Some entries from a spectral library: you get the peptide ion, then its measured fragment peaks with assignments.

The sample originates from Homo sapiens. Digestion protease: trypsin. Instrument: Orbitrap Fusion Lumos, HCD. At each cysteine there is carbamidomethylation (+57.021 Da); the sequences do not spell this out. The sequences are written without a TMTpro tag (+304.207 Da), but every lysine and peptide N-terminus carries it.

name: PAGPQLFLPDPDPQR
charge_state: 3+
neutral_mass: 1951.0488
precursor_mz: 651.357
mz: [115.087,120.081,136.076,155.081,169.133,175.119,197.128,213.087,224.103,226.119,226.155,254.150,270.108,322.706,336.119,362.236,378.222,387.166,390.696,394.184,399.692,400.230,413.690,416.219,418.298,422.695,434.764,445.273,448.219,451.320,459.224,471.222,473.304,487.320,497.753,505.331,509.271,530.326,608.336,612.310,644.339,663.349,672.334,702.378,723.363,730.441,746.419,755.436,780.384,787.361,810.417,824.389,826.383,844.382,861.445,868.520,925.444,931.515,938.475,1015.588,1016.591,1024.511,1040.503,1085.543]
intensity: [2.8,17.2,9.3,6.3,24.4,2.9,6.8,3.3,5.5,9.6,6.5,2.7,4.0,7.3,6.4,6.0,15.1,3.3,4.9,2.9,6.0,27.4,24.1,3.5,6.0,7.3,9.0,4.1,30.3,2.9,11.6,3.6,6.1,3.6,3.2,18.0,33.4,19.0,2.8,27.2,4.5,2.9,15.0,5.7,17.6,4.9,3.9,21.8,19.6,25.4,5.1,16.1,5.1,100.0,10.6,8.9,13.0,3.4,2.9,3.9,4.8,3.0,6.1,3.0]
ann: [null,"imm. F",null,null,null,"y1",null,null,null,"int(AGP)",null,null,null,null,null,null,null,null,null,null,null,"y3",null,null,null,null,null,null,null,null,null,null,"b2",null,null,null,null,"b3",null,"y5",null,"y11^2+",null,null,null,null,null,"b5",null,null,null,"y7",null,null,null,"b6",null,null,null,"b7","b7 isotope",null,null,null]
Probability: 99%

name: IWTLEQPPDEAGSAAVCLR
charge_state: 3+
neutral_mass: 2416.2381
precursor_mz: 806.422
mz: [120.081,136.075,175.119,213.086,217.133,230.170,240.097,245.128,305.214,342.129,388.287,390.303,418.298,439.182,448.233,451.319,504.277,508.341,510.219,520.304,537.277,548.372,550.388,564.403,604.377,619.373,623.800,666.356,671.824,687.414,689.375,693.445,705.424,727.917,766.443,776.408,779.440,788.495,789.478,792.514,818.508,833.429,853.474,904.465,920.571,947.551,964.577,973.975,1006.497,1021.618,1025.557,1033.507,1056.031,1075.610,1088.030,1096.592,1126.582,1132.615,1148.535,1211.620,1245.587,1342.639,1452.775,1454.780]
intensity: [12.3,6.9,7.6,6.6,16.7,12.3,7.2,13.8,13.6,5.9,7.2,7.6,34.2,6.9,6.2,70.9,7.7,8.0,5.9,6.5,6.3,13.2,13.7,23.7,11.7,19.0,5.6,5.5,66.3,13.6,9.5,21.4,29.4,5.1,14.2,6.0,5.9,42.0,100.0,13.3,17.8,24.0,5.1,16.7,6.3,27.5,11.6,5.3,10.5,5.3,5.8,10.5,6.7,26.0,6.5,8.0,6.4,5.9,11.9,8.2,29.8,28.0,7.2,8.3]
ann: [null,null,"y1",null,null,null,null,null,"whole tag","int(PDE)",null,"a1","b1","int(PPDE)","y3",null,null,null,"int(PPDEA)",null,null,null,null,null,"b2",null,null,null,"y13^2+","b3-H2O","y6",null,"b3",null,null,"y7",null,null,null,null,"b4","y8",null,"y9",null,"b5",null,null,null,null,null,"y10",null,"b6",null,null,null,null,"y11",null,"y12","y13",null,null]
Probability: 99%

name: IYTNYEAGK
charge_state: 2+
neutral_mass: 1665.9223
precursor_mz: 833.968
mz: [175.118,178.243,205.780,230.169,232.176,233.179,305.214,388.287,390.302,404.282,418.298,451.319,503.348,508.341,531.382,579.377,581.360,650.385,682.407,708.419,759.432,762.428,766.440,770.472,793.445,796.451,801.958,806.476,824.961,825.452,871.481,931.519,937.516,951.471,959.513,976.560,985.525,1072.537,1086.571,1088.555,1094.516,1159.592,1177.904,1185.617,1216.611,1234.616,1249.632,1362.721,1437.762,1441.774,1442.769,1444.797,1445.787,1447.791,1488.774,1489.761,1491.787,1494.780,1505.786,1506.787,1508.798,1509.794,1511.804,1512.801]
intensity: [3.2,8.6,2.6,19.8,3.6,4.6,20.4,2.5,14.2,4.3,46.1,13.6,2.5,22.3,4.3,18.7,15.6,3.1,6.2,10.7,11.9,3.2,2.6,3.2,2.6,11.7,100.0,3.0,9.3,10.4,10.2,5.5,2.5,2.9,12.4,3.6,11.7,5.2,13.5,22.7,3.5,7.6,3.0,8.8,4.0,3.9,30.6,6.2,6.8,5.4,8.2,2.6,8.6,17.1,3.3,3.4,5.3,6.2,11.6,28.7,19.4,30.0,28.2,28.7]
ann: [null,null,null,null,null,null,"whole tag",null,"a1",null,"b1","y1",null,"y2",null,"y3","b2",null,"b3","y4",null,null,null,null,null,"b4",null,null,"precursor-H2O^2+","precursor-NH3^2+","y5","a5",null,null,"b5",null,"y6",null,"y7","b6",null,"b7",null,null,"b8",null,"y8",null,null,null,null,null,null,null,null,null,null,null,null,null,null,null,null,null]
Probability: 99%